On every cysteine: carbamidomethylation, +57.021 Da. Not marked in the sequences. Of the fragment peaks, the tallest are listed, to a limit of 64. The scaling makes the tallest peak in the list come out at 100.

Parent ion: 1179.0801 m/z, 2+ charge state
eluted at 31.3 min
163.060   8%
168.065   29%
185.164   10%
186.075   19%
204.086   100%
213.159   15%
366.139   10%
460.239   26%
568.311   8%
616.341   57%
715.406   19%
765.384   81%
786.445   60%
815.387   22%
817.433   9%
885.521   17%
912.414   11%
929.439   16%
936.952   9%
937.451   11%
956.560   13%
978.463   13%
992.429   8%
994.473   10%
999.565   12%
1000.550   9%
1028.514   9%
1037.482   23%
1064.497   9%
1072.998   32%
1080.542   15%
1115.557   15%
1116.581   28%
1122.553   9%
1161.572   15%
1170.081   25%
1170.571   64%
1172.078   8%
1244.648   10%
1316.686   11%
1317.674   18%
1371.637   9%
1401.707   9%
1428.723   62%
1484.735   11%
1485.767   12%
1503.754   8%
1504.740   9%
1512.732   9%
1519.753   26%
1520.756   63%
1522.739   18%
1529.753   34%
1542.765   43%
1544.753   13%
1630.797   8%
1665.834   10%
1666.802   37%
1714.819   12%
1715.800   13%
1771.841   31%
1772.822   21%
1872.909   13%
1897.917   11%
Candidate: IVASNTGGDNPSQCAVAVRPESK
Estimated confidence: 0.99
Mods: only the fixed ones; Bond coverage: 15 of 22
What each peak is:
parent-17(2+)	1170.571
y13	1428.723
y7	786.445
y5	616.341
y14	1542.765
y21(2+)	1072.998
y17	1771.841
y10	1116.581
y4	460.239
parent-18(2+)	1170.081
y20(2+)	1037.482
b9	815.387
y6	715.406
y8	885.521
b10	929.439
b2	213.159
y18	1872.909
y9	956.560
y16	1714.819
y18(2+) M+1	937.451
b10-17	912.414
b19	1897.917
a2	185.164
y11	1244.648
y18(2+)	936.952
y21-17(2+)	1064.497
b6-18	568.311

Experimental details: Source species: Nasonia vitripennis. Peptides were generated by digestion with trypsin. Source instrument: Q Exactive HF.